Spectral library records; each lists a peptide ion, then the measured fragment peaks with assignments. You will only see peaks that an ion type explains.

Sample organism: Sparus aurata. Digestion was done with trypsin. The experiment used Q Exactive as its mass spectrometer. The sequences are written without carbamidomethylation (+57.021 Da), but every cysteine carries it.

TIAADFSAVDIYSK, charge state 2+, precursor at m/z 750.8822
136.076;48 [Y immonium], 187.144;100 [a2], 201.123;6 [int(DI-CO)], 215.139;33 [b2], 229.118;5 [int(DI)], 286.175;17 [b3], 397.207;14 [y3], 625.320;7 [y5],
724.383;6 [y6], 882.457;14 [y8], 1144.548;7 [y10], 1286.610;22 [y12]
Chance of being right: 99%